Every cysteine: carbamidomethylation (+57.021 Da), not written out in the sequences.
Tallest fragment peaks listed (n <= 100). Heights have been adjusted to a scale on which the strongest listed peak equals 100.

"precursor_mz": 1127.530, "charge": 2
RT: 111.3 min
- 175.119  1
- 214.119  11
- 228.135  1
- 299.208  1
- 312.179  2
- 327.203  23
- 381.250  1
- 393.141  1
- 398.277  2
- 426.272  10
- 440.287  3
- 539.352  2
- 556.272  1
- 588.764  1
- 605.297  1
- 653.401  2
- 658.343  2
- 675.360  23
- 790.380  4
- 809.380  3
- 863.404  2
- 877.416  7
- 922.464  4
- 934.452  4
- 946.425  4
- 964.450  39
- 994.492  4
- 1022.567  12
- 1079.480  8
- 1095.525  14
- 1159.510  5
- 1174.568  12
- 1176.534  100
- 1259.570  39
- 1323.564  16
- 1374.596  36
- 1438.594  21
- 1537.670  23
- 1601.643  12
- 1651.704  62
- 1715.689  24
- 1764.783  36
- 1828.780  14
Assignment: VNIVINYDM(ox)PDSSDSYLHR
Match confidence: 99%
Mods: oxidation on M9
Intensity explained: 88%
Bond coverage: 15 of 18
Precursor neutral mass: 2253.045 Da
Peak identities: 1176.534 -> y10; 1651.704 -> y14-64; 1259.570 -> y11-64; 964.450 -> y8; 1764.783 -> y15-64; 1374.596 -> y12-64; 1715.689 -> y14; 327.203 -> b3; 675.360 -> y5; 1438.594 -> y12; 1323.564 -> y11; 1828.780 -> y15; 1095.525 -> precursor-64^2; 1601.643 -> y13; 214.119 -> b2; 426.272 -> b4; 1079.480 -> y9; 877.416 -> y7; 1159.510 -> y10-17; 790.380 -> y6; 440.287 -> NIVI internal; 312.179 -> y2; 539.352 -> b5; 398.277 -> a4; 653.401 -> b6; 175.119 -> y1; 588.764 -> y10^2; 228.135 -> NI internal; 299.208 -> a3; 393.141 -> NYD internal

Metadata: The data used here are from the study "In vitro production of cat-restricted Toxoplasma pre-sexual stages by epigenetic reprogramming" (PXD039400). Species listed for the study: Homo sapiens and Toxoplasma gondii RH. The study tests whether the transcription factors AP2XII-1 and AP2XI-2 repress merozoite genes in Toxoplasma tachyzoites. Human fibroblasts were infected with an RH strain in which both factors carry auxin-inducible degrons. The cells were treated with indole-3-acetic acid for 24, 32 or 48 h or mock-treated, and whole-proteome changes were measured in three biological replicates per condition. Sample details: strain: RH AP2XII-1 mAID / AP2XI-2 mAID; material: infected human foreskin fibroblast cells; genotype: AP2XII-1 and AP2XI-2 conditional double knockdown (auxin-inducible degron); treatment: indole-3-acetic acid (AP2 depletion); time: 48 h; medium: DMEM with 10% fetal bovine serum. The enzyme used for digestion was trypsin. Instrument: Q Exactive HF.